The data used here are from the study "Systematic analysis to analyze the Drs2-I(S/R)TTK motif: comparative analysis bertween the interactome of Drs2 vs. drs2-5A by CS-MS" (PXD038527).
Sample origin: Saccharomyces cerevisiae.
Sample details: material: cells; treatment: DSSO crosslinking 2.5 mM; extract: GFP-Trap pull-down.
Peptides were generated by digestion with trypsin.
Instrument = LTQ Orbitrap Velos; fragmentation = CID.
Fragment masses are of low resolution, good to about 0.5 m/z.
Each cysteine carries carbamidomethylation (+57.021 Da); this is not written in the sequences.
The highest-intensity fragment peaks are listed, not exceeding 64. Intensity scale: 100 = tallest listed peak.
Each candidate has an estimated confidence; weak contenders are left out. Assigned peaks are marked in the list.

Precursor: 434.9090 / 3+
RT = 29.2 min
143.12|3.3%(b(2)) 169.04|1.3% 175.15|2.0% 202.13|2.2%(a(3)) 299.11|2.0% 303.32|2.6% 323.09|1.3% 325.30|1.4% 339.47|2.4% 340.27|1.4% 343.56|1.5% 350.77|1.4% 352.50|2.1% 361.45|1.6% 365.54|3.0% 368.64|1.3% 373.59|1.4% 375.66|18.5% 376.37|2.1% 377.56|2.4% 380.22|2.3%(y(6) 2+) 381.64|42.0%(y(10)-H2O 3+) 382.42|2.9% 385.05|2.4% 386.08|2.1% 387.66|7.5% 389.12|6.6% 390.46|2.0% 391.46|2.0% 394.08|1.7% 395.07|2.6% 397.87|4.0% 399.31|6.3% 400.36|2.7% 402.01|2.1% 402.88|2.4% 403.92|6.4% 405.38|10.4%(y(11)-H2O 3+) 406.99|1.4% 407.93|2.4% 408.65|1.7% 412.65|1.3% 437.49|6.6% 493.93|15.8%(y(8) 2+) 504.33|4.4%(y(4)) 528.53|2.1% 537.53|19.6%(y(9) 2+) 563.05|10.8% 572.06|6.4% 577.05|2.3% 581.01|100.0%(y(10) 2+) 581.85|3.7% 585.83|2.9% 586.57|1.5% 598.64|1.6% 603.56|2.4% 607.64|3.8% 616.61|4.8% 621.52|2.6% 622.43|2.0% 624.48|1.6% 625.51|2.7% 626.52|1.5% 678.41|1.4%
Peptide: AASSINRVDTIR
Confidence in the match: 0.99
Mods: none
Chemical formula: C53H95N19O19
Intensity explained: 54%
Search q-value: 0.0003
Precursor neutral mass: 1301.705 Da
Residues the ladder does not order: I5-N6, R7-V8, D9-R12